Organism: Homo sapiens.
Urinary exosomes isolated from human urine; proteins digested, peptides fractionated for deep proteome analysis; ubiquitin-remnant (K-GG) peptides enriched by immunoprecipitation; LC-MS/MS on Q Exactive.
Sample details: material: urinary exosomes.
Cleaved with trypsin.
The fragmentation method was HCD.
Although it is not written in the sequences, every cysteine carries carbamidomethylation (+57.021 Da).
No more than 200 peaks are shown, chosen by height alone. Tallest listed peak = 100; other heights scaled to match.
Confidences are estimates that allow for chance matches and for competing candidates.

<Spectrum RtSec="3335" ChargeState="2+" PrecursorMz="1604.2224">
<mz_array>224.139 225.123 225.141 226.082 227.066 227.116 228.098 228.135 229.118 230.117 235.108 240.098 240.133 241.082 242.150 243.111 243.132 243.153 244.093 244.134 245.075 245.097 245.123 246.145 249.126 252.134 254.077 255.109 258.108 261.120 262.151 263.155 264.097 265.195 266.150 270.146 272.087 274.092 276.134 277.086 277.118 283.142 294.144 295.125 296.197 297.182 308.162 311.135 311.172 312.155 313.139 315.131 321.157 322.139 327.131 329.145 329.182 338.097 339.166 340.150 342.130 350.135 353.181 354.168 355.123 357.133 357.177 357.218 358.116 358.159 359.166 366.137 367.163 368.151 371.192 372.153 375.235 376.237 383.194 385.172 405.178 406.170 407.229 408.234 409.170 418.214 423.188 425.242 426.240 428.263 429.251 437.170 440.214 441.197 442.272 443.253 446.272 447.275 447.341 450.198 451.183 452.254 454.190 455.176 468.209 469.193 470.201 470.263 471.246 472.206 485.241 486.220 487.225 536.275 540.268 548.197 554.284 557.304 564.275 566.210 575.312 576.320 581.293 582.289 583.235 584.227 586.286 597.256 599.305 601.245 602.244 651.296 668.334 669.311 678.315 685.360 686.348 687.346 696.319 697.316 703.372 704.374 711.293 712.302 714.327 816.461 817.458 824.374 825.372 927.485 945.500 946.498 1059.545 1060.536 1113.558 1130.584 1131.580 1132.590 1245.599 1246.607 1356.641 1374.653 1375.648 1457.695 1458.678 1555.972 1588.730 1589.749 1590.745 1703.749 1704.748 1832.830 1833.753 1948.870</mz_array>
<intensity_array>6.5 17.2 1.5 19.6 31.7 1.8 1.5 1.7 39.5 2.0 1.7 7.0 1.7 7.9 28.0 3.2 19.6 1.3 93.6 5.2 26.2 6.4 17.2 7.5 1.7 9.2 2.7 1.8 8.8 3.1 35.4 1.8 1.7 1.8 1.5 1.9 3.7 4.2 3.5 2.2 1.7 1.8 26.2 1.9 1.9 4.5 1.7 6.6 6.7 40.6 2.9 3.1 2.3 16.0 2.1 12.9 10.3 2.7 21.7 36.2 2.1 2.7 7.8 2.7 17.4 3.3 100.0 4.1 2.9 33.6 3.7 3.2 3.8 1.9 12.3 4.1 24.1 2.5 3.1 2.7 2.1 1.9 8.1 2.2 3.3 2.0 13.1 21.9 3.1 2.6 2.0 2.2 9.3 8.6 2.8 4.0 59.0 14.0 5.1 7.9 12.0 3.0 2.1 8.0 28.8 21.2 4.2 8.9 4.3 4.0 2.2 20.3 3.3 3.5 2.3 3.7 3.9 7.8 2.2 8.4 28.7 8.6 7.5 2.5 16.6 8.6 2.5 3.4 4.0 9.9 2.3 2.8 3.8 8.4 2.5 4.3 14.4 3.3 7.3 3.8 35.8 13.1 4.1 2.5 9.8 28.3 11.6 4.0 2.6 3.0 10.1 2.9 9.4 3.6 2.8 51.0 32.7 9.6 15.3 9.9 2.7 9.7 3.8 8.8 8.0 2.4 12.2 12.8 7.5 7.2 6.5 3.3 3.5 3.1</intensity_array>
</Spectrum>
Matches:
1. IDQIEDLQDQLEDM[+15.9949]MEDANEIQEALSR (tentative, 50%)
2. IDQIEDLQDQLEDMM[+15.9949]EDANEIQEALSR (tentative, 45%)
The doubt is over which residue is modified.
Protein: Charged multivesicular body protein 5 (CHMP5, Q9NZZ3)
Taxon: Homo sapiens
Fragment ions under the best match: 262.15 y2, 375.24 y3, 446.27 y4, 575.31 y5, 703.37 y6, 816.46 y7, 945.50 y8, 1059.55 y9, 1130.58 y10, 1245.60 y11, 1374.65 y12, 229.12 b2, 357.18 b3, 470.26 b4, 599.31 b5, 714.33 b6, 245.12 y2-NH3, 357.22 y3-H2O, 428.26 y4-H2O, 429.25 y4-NH3, 557.30 y5-H2O, 685.36 y6-H2O, 686.35 y6-NH3, 927.49 y8-H2O, 1113.56 y10-NH3, 1356.64 y12-H2O, 1588.73 y14-CH4SO, 1703.75 y15-CH4SO, 339.17 b3-H2O, 340.15 b3-NH3, 452.25 b4-H2O, 581.29 b5-H2O, 696.32 b6-H2O, 329.18 a3, 225.12 IE-H2O internal, 227.07 ED-H2O internal, 240.10 QE-H2O internal, 242.15 QI internal, 243.13 IE internal, 244.09 DQ internal, 245.08 ED internal, 258.11 QE internal, 311.14 QEA-H2O internal, 315.13 ANE internal, 329.15 QEA internal, 353.18 QIE-H2O internal, 358.16 IED internal, 371.19 QIE internal, 372.15 QDQ internal, 471.25 IEDL internal, 472.21 DLQD internal, 486.22 DQIE internal, 243.15 QI internal 13C, 244.13 IE internal 13C, 245.10 DQ internal 13C, 263.16 y2 13C, 359.17 IED internal 13C, 376.24 y3 13C, 447.28 y4 13C, 487.23 DQIE internal 13C, 576.32 y5 13C, 687.35 y6-NH3 13C, 697.32 b6-H2O 13C, 704.37 y6 13C, 817.46 y7 13C, 946.50 y8 13C, 1131.58 y10 13C, 1132.59 y10 13C2, 1246.61 y11 13C, 1375.65 y12 13C, 1704.75 y15-CH4SO 13C